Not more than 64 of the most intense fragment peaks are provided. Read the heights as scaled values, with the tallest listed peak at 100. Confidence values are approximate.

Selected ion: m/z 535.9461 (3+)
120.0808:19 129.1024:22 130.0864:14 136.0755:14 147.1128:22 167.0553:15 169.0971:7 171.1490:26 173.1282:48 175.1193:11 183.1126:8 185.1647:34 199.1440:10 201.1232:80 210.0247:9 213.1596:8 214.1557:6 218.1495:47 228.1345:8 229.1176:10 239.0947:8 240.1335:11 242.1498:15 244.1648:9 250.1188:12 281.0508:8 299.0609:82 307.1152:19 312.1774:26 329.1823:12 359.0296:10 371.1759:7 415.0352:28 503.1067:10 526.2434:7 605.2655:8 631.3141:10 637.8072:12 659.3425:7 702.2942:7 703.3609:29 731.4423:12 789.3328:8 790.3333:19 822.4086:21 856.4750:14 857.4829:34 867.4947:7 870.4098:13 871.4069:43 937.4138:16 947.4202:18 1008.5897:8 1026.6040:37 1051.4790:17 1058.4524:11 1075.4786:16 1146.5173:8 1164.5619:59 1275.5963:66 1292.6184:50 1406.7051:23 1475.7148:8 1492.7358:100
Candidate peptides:
- ISIQLNDGREFDAK, probability 99%
Modifications: none
Molecular formula: C69H112N20O24
Precursor error: +0.4 ppm
Share of listed intensity explained: 49%
Cleavages seen: 8 of 13
Measured neutral mass: 1604.816 Da
Order taken from the database: N6-D7, G8-D12
What each peak is:
- y1, 147.1128
- y2, 218.1495
- y7, 822.4086
- y9, 1051.4790
- y9++, 526.2434
- y10, 1164.5619
- y11, 1292.6184
- y12++, 703.3609
- y13, 1492.7358
- b2, 201.1232
- y1-H2O, 129.1024
- y1-NH3, 130.0864
- y11-NH3, 1275.5963
- y11-H2O++, 637.8072
- y13-NH3, 1475.7148
- b2-H2O, 183.1126
- a2, 173.1282
- int IQ-CO, 214.1557
- int LN, 228.1345
- int IQ, 242.1498
- int SIQ, 329.1823
- imm F, 120.0808

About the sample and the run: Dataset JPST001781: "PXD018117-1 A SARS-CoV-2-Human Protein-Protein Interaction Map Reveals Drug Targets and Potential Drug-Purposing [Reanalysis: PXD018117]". Proteins were subjected to digestion with trypsin. Run on Q Exactive Plus.